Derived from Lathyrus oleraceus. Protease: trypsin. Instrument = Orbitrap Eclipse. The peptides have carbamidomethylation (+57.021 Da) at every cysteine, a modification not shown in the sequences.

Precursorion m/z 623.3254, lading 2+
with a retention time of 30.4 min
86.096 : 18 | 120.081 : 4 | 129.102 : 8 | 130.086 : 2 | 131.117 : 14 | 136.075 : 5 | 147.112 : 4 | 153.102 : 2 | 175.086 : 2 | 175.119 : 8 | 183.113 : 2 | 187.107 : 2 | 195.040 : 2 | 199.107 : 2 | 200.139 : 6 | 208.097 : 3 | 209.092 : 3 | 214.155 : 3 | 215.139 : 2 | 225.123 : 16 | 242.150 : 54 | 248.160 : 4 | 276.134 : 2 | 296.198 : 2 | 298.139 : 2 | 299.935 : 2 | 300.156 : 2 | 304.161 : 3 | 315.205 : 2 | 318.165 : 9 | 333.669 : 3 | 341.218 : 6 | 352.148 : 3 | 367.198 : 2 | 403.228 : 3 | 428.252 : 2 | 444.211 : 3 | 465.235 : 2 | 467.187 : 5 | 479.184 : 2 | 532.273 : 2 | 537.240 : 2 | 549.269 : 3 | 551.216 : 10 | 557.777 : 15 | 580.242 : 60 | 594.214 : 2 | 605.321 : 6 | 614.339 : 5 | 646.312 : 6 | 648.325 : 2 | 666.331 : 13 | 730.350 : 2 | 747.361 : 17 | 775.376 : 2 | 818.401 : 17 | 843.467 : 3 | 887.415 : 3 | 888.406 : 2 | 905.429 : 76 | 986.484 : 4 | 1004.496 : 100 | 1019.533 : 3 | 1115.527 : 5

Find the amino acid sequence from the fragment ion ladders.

Precursor m/z 623.3254, charge 2+, neutral mass 1244.636 Da.

y-ion series, C-terminus onward, starting at 19.018 (water plus a proton):
y1 175.119: +156.101 = R
y2 304.161: +129.042 = E
y3 403.228: +99.067 = V
y4 532.273: +129.045 = E
y5 646.312: +114.039 = N
y6 747.361: +101.049 = T
y7 818.401: +71.040 = A
y8 905.429: +87.028 = S
y9 1004.496: +99.067 = V
MH+ minus the last y ion: 241.15 = possibly L/I + Q (order not shown)

b fragments, read from the N-terminus, starting with one proton (1.007):
b2 242.150: +241.143 = possibly L/I + Q (order not shown)
b3 341.218: +99.068 = V
b4 428.252: +87.034 = S

Putting the steps together: [241.143 Da]VSATNEVER. This is not a full sequence.

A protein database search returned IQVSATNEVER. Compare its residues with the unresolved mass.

Gap 241.143 -> IQ (241.143)
The whole peptide comes to 1244.636 Da, against 1244.636 measured.

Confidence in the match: almost certain, 99%
Assigned peaks: 175.119 [y1] | 304.161 [y2] | 403.228 [y3] | 532.273 [y4] | 646.312 [y5] | 747.361 [y6] | 818.401 [y7] | 905.429 [y8] | 1004.496 [y9] | 242.150 [b2] | 341.218 [b3] | 428.252 [b4] | 887.415 [y8-18] | 888.406 [y8-17] | 444.211 [y8-18^2] | 986.484 [y9-18] | 1115.527 [y10-17] | 557.777 [y10-18^2] | 225.123 [b2-17] | 214.155 [a2] | 187.107 [internal-VS] | 86.096 [L/I immonium]